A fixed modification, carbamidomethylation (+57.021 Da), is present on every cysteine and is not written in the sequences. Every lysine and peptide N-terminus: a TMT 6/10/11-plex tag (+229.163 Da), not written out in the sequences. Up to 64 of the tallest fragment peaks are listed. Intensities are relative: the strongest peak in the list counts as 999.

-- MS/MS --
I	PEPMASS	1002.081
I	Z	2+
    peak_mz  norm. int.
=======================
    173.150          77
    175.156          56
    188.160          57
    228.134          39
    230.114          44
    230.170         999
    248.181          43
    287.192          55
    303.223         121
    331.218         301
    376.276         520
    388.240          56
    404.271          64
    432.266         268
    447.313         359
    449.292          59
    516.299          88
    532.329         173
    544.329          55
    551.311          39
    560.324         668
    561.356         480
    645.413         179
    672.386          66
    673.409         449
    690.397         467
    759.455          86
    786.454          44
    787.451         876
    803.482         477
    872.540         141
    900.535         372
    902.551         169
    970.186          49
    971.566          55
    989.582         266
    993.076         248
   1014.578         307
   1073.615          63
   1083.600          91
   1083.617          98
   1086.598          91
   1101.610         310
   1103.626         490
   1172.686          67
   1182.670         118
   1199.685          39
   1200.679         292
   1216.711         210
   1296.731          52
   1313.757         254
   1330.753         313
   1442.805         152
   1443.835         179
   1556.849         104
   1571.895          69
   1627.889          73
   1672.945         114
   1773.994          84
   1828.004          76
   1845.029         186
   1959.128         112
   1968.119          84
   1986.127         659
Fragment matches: internal LN at 228.134 | internal TQ at 230.114 | whole tag at 230.170 | a1 at 303.223 | b1 at 331.218 | y1 at 376.276 | a2 at 404.271 | b2 at 432.266 | y2 at 447.313 | a3 at 532.329 | y3-NH3 at 544.329 | b3 at 560.324 | y3 at 561.356 | a4 at 645.413 | y4-H2O at 672.386 | b4 at 673.409 | y4 at 690.397 | a5 at 759.455 | y12²⁺ at 786.454 | b5 at 787.451 | y5 at 803.482 | a6 at 872.540 | b6 at 900.535 | y6 at 902.551 | y7-H2O at 971.566 | y7 at 989.582 | parent-H2O²⁺ at 993.076 | b7 at 1014.578 | a8 at 1073.615 | b8-H2O at 1083.600 | y8-NH3 at 1086.598 | b8 at 1101.610 | y8 at 1103.626 | a9 at 1172.686 | b9-H2O at 1182.670 | y9-NH3 at 1199.685 | b9 at 1200.679 | y9 at 1216.711 | b10-NH3 at 1296.731 | b10 at 1313.757 | y10 at 1330.753 | b11 at 1442.805 | y11 at 1443.835 | b12 at 1556.849 | y12 at 1571.895 | b13 at 1627.889 | y13 at 1672.945
Rank 1: TTQLNINSVIENAK (99%)
Modified residues: only the fixed ones
Source protein: Probable inorganic carbon transporter subunit DabA (dabA, Q99WE9)
Position in protein: 2-15
Measured neutral mass: 2002.147 Da

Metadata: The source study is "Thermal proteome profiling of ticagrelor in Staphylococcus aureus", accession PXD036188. The sample derives from Staphylococcus aureus. Two-dimensional thermal proteome profiling (temperature and ticagrelor concentration) was used to find proteins whose stability or abundance changes when Staphylococcus aureus lysate or live cells are exposed to the antiplatelet drug ticagrelor. This was part of a study of drug combinations in Gram-positive bacteria, where ticagrelor synergised with cationic antibiotics. Sample conditions: tmt mix: ticagrelor doses and temperatures (2D thermal proteome profiling). Digestion protease: trypsin. Note that the instrument was Q Exactive.